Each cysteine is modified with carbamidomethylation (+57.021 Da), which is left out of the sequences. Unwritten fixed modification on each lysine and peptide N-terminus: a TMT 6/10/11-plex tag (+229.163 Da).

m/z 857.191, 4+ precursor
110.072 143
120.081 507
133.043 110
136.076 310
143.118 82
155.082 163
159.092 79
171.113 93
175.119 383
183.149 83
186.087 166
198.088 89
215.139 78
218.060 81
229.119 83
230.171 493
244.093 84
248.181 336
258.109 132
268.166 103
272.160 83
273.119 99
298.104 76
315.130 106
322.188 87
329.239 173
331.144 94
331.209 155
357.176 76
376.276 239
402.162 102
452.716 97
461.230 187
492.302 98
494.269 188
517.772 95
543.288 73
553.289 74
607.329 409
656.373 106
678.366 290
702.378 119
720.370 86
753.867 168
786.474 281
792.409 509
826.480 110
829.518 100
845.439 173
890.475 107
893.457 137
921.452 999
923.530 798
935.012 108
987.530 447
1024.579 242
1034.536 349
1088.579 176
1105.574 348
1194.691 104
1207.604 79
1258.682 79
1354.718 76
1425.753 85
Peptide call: VYDANELASGQEVLFAACGITPGLLM(+15.99)EGVR 0.99
Molecular formula: C147[13C]4H242N37[15N]O48S2
Backbone bonds with an ion: 15 of 29
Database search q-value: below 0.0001
Protein: D-fructose 1,6-bisphosphatase class 2/sedoheptulose 1,7-bisphosphatase (Synpcc7942_0505, Q31QY2)
Protein's organism: Synechococcus elongatus
Order taken from the database: S9-C18, G19-I20, G23-L24, L25-E27, G28-V29
Marked peaks: imm(F) = 120.081 | imm(C(cam)) = 133.043 | imm(Y) = 136.076 | int(GI-CO) = 143.118 | int(PG) = 155.082 | int(GI) = 171.113 | y1+ = 175.119 | int(AN) = 186.087 | int(IT) = 215.139 | int(CG) = 218.060 | int(EV) = 229.119 | cleaved tag = 230.171 | int(NE) = 244.093 | int(QE) = 258.109 | int(PGL) = 268.166 | int(LAS) = 272.160 | int(SGQ) = 273.119 | int(ANE) = 315.130 | b1+ = 329.239 | int(CGI) = 331.144 | y3+ = 331.209 | int(NEL) = 357.176 | int(SGQE) = 402.162 | b2+ = 492.302 | y9++ = 494.269 | y5-CH4SO+ = 543.288 | b3+ = 607.329 | y6-CH4SO+ = 656.373 | b4+ = 678.366 | y6+ = 720.370 | b5+ = 792.409 | y8-CH4SO+ = 826.480 | y8+ = 890.475 | a6+ = 893.457 | b6+ = 921.452 | y9-CH4SO+ = 923.530 | y9+ = 987.530 | y10-CH4SO+ = 1024.579 | b7+ = 1034.536 | y10+ = 1088.579 | b8+ = 1105.574 | y12-CH4SO+ = 1194.691 | y12+ = 1258.682 | y13-CH4SO+ = 1354.718 | y14-CH4SO+ = 1425.753

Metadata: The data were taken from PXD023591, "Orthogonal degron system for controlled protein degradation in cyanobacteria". The specimen is from Synechococcus elongatus PCC 7942 = FACHB-805. Conditions of this sample: strain: PCC 7942; method: TMT labelling, nanoLC-MS/MS Q Exactive HF-X, HCD DDA; mixed conditions: uninduced, 2 h induced, 4 h induced degron system (3 replicates each). The proteins underwent trypsin digestion.